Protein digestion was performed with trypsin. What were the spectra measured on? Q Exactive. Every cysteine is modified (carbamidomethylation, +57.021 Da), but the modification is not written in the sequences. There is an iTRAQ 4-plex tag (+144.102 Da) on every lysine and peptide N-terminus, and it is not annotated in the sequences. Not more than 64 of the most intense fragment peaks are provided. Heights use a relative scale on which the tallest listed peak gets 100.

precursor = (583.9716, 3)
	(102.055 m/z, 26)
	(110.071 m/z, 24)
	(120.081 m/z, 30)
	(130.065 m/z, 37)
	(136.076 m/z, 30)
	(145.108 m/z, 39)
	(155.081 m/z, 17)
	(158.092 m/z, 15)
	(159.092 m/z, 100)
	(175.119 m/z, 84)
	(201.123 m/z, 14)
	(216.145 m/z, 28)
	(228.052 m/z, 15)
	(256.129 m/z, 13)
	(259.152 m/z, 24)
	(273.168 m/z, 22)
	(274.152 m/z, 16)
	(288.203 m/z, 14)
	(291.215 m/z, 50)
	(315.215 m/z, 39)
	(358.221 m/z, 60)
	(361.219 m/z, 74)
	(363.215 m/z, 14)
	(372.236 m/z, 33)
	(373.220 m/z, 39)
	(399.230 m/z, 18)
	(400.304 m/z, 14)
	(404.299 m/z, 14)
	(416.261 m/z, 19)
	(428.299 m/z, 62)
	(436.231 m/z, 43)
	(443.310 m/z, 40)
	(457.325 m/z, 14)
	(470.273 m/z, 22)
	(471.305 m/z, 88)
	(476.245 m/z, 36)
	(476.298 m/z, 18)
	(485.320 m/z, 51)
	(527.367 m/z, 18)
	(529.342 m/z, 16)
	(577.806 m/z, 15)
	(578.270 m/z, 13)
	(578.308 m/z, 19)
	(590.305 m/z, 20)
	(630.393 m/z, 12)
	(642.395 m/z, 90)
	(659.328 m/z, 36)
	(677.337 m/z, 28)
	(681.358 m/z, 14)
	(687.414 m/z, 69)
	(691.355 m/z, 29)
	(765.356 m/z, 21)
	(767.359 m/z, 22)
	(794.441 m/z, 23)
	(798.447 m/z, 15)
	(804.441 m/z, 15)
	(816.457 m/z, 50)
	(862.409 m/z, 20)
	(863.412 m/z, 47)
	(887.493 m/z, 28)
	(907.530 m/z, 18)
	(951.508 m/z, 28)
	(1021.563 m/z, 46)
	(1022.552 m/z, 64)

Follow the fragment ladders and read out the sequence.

The precursor appears at m/z 583.9716 with charge 3+; its neutral mass is 1748.893 Da.

The y ions, taken from the C-terminus, build up from water plus a proton (19.018):
y1 175.119: +156.101 = R
y2 288.203: +113.084 = L/I
y3 416.261: +128.058 = Q
y4 529.342: +113.081 = L/I
y5 630.393: +101.051 = T
y6 687.414: +57.021 = G
y7 816.457: +129.043 = E
y8 887.493: +71.036 = A
Final y -> MH+: 862.41 = residues left unassigned

b ladder, starting at 1.007 for a proton, read from the N-terminus:
b1 273.168: +272.161 = Q with the terminal +144.10
b2 436.231: +163.063 = Y
b4 590.305: +154.074 = a gap that may be G + P (this step gives no order)
b5 677.337: +87.032 = S
b6 863.412: +186.075 = W

That gives QY[154.074 Da]SWAEGTLQLR; these steps do not settle the rest. L stands for leucine or isoleucine, which have the same mass.

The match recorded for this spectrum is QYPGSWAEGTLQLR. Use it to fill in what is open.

PG weighs 154.074, for the gap of 154.074.
The whole peptide comes to 1748.897 Da, against 1748.893 measured.

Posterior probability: 99%
Identified fragments: imm(W) 159.092, y1 175.119, y6 687.414, y7 816.457, b6 863.412, b2 436.231, cleaved tag 145.108, b5-H2O 659.328, imm(Y) 136.076, b5 677.337, y8 887.493, imm(E) 102.055, b1 273.168, b4 590.305, y3 416.261, y4 529.342, y1-NH3 158.092, y7-H2O 798.447, y2 288.203, y5 630.393